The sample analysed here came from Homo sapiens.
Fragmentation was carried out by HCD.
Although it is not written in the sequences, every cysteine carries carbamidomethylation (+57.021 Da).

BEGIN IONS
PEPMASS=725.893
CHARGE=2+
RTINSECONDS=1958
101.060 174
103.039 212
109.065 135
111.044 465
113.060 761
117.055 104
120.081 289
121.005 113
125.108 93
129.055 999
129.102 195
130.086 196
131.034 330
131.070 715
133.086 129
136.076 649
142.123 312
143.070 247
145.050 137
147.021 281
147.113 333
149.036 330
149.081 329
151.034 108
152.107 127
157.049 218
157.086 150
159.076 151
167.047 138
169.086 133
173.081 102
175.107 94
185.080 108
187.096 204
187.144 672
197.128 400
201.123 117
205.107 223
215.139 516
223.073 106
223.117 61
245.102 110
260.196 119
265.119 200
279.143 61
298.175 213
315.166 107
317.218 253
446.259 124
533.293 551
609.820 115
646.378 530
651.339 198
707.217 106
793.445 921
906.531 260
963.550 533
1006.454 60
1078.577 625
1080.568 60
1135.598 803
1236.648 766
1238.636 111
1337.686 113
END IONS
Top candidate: LTTGN(+0.98)GLFLSEGLK (secure)
Species: Homo sapiens | Neutral mass: 1449.771 Da
Explained peaks: 147.113 y1, 260.196 y2, 317.218 y3, 446.259 y4, 533.293 y5, 646.378 y6, 793.445 y7, 906.531 y8, 963.550 y9, 1078.577 y10, 1135.598 y11, 1236.648 y12, 1337.686 y13, 215.139 b2, 129.102 y1-H2O, 130.086 y1-NH3, 609.820 y12-H2O++, 197.128 b2-H2O, 298.175 b3-H2O, 187.144 a2, 159.076 TG internal, 201.123 LS internal, 120.081 F immonium